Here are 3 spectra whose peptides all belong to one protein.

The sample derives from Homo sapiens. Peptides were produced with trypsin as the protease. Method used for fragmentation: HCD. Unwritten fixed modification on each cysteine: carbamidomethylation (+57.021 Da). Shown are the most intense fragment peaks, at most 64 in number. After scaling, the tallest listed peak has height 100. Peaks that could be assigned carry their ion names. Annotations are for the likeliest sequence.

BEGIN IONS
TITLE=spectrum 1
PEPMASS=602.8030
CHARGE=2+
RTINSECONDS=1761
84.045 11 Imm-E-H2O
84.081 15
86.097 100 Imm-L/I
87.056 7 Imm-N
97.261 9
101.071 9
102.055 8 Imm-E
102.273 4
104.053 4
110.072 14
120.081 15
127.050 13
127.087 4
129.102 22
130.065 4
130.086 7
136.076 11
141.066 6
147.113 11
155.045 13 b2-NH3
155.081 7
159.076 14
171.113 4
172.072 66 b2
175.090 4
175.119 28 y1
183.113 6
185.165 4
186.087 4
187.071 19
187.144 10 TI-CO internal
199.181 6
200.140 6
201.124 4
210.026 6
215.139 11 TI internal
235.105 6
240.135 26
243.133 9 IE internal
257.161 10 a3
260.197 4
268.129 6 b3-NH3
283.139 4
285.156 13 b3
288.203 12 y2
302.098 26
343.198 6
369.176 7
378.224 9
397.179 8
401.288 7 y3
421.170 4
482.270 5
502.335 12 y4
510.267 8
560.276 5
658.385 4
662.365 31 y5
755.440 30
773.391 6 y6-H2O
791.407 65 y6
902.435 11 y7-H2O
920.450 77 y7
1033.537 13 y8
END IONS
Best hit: GNIEECTILR
Reliability: 0.99

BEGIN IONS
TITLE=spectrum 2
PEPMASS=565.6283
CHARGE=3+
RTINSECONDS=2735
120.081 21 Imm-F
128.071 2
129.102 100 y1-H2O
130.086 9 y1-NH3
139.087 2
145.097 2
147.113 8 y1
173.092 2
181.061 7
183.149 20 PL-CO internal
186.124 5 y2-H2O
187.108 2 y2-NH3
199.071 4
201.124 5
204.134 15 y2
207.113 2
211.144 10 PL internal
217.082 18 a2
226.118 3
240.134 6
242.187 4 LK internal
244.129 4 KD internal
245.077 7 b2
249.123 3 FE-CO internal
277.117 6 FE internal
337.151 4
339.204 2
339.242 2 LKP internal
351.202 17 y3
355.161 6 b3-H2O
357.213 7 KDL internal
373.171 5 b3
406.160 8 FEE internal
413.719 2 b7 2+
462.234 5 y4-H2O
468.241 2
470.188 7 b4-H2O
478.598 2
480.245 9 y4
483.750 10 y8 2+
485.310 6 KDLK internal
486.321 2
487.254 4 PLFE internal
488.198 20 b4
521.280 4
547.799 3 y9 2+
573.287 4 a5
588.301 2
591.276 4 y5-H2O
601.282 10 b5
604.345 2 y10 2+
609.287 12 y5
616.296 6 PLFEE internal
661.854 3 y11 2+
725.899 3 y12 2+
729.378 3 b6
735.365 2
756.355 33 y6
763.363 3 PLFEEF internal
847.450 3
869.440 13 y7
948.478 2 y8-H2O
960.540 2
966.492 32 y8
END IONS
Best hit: DEKDLKPLFEEFGK
Reliability: 0.99

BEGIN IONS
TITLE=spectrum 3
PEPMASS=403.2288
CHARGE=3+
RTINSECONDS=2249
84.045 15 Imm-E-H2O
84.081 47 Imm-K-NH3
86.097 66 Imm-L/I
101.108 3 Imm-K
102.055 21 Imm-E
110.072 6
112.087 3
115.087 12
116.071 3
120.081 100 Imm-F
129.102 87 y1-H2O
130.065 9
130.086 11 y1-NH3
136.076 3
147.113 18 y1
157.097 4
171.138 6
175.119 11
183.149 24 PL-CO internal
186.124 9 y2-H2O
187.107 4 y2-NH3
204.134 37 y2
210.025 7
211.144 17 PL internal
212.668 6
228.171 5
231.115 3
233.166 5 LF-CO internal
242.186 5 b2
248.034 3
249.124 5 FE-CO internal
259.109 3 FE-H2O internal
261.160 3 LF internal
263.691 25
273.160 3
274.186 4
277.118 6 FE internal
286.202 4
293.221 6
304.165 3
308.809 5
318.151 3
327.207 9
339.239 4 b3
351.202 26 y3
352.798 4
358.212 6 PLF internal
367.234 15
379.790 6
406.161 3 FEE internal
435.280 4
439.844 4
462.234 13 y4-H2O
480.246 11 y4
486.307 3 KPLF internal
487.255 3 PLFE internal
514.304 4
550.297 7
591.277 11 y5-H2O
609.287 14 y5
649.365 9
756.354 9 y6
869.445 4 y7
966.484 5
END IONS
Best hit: LKPLFEEFGK
Reliability: 0.99

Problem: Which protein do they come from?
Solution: CUGBP Elav-like family member 4 (CELF4, Q9BZC1).

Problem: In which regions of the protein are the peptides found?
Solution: DEKDLKPLFEEFGK (66-79), LKPLFEEFGK (70-79), GNIEECTILR (176-185).

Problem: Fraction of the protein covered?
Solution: 24 of 486 residues covered (5%).